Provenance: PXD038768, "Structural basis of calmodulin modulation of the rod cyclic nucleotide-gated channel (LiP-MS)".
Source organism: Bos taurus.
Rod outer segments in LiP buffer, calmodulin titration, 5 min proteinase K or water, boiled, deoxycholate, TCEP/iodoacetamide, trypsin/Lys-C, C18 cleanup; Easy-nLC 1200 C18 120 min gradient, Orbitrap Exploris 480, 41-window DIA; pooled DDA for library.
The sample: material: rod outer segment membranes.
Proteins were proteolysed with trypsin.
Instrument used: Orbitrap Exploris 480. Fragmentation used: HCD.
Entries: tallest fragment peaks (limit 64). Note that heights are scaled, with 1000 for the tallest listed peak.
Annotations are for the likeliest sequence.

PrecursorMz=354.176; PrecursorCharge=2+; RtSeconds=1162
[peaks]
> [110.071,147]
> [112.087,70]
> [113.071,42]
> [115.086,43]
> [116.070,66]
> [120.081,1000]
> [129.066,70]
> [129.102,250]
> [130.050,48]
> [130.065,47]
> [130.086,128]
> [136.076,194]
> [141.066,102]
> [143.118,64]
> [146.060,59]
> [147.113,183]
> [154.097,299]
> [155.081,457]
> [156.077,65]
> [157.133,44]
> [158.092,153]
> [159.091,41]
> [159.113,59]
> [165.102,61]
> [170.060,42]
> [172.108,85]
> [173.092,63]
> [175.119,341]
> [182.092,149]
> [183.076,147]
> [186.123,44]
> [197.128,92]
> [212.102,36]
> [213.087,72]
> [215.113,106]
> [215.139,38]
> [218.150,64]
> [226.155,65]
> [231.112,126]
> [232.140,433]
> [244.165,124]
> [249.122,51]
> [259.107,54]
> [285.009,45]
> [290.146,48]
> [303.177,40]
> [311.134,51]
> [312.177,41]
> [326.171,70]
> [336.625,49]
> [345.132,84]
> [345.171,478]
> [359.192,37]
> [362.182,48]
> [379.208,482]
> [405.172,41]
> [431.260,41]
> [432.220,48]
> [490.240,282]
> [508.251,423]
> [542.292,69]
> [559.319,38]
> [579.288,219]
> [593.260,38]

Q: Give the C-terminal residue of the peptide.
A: Residue: arginine (R).

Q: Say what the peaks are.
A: 175.119 [y1], 303.177 [y3], 432.220 [y4], 579.288 [y5], 290.146 [y5 2+], 129.066 [b2], 405.172 [b4], 158.092 [y1-NH3], 345.171 [prec-H2O 2+], 112.087 [imm R-NH3], 120.081 [imm F]

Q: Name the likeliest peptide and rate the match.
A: GAFEGAR (probable)

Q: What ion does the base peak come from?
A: It is imm F at m/z 120.081: the immonium ion of phenylalanine.